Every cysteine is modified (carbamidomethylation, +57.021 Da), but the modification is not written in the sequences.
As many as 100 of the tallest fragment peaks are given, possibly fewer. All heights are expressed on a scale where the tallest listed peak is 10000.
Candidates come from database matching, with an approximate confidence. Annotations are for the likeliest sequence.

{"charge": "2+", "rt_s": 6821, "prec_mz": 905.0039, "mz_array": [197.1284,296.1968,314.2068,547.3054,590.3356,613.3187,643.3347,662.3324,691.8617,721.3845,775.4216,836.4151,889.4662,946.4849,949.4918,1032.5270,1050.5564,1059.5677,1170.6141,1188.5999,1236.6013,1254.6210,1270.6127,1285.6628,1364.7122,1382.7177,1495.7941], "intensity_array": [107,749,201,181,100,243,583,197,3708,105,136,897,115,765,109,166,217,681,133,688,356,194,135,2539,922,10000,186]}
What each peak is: y5 = 547.3054; y6 +D = 662.3324; y7 +L = 775.4216; y8 +N = 889.4662; y9 +G = 946.4849; y10 +L = 1059.5677; y11 +E = 1188.5999; y12 +P = 1285.6628; y12(2+) = 643.3347; y13 +P = 1382.7177; y13(2+) = 691.8617; y14 +L = 1495.7941; b3 +LTV = 314.2068; y13-H2O = 1364.7122; b2-H2O = 197.1284; b3-H2O = 296.1968
Match: LTVLPPELGNLDLTGQ[Deamidated]K, 95%
Mods: deamidation on Q16
Calculated mass: 1807.9931 Da
Precursor mass error: +0.1 ppm
Backbone bonds with an ion: 10 of 16
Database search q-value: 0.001
Protein match: Ras suppressor protein 1 (RSU1, Q15404)
Position in protein: 192-208

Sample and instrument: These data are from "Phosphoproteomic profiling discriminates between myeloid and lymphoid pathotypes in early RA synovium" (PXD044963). organism=Homo sapiens. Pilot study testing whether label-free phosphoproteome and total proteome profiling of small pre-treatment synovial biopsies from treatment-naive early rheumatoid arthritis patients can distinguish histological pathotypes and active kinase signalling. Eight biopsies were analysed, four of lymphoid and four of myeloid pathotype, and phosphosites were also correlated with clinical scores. Recorded for this sample: material: synovial tissue biopsy; clinical group: rheumatoid arthritis, lymphoid pathotype; treatment: none (treatment-naive); extract: total proteome. Protease: trypsin. Mass spectrometer: Q Exactive.